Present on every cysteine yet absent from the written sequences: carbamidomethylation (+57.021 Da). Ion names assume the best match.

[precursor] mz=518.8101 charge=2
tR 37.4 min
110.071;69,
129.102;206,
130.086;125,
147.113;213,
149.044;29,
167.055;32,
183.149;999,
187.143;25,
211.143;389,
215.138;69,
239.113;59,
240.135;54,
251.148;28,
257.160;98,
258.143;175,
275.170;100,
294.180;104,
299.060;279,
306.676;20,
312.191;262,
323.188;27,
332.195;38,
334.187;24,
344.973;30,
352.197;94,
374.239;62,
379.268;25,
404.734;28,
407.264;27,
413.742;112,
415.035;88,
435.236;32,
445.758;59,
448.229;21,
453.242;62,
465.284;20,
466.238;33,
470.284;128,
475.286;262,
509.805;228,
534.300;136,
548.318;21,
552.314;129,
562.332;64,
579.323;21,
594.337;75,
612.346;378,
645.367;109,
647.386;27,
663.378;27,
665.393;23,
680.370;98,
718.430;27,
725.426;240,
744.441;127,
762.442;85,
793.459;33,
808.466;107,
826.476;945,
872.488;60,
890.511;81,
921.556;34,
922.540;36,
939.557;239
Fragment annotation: 147.11 (y1 +K); 275.17 (y2 +Q); 374.24 (y3 +V); 475.29 (y4 +T); 612.35 (y5 +H); 306.68 (y5^2+); 725.43 (y6 +L); 826.48 (y7 +T); 413.74 (y7^2+); 939.56 (y8 +L); 470.28 (y8^2+); 211.14 (b2 +PL); 312.19 (b3 +T); 562.33 (b5 +LH); 663.38 (b6 +T); 332.20 (b6^2+); 762.44 (b7 +V); 890.51 (b8 +Q); 445.76 (b8^2+); 129.10 (y1-H2O); 130.09 (y1-NH3); 257.16 (y2-H2O); 258.14 (y2-NH3); 594.34 (y5-H2O); 808.47 (y7-H2O); 404.73 (y7-H2O^2+); 921.56 (y8-H2O); 922.54 (y8-NH3); 294.18 (b3-H2O); 407.26 (b4-H2O); 645.37 (b6-H2O); 323.19 (b6-H2O^2+); 744.44 (b7-H2O); 872.49 (b8-H2O); 183.15 (a2); 509.81 (precursor-H2O^2+); 187.14 (int(LT-CO)); 215.14 (int(LT)); 239.11 (int(HT)); 251.15 (int(LH)); 334.19 (int(TLH-H2O)); 352.20 (int(TLH)); 453.24 (int(TLHT)); 465.28 (int(LTLH)); 466.24 (int(HTVQ)); 110.07 (Imm-H)
Rank 1: PLTLHTVQK
Confidence: 99%
Close rivals: none
Formula: C47H81N13O13
Calculated mass: 1035.6077 Da
Explained intensity: 86%
Bonds covered: 8 of 8
From protein: Tripeptidyl-peptidase 1 (TPP1, O14773)
Location: 93-101
Organism: Homo sapiens

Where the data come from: The sample derives from Homo sapiens. Fragmentation type: HCD.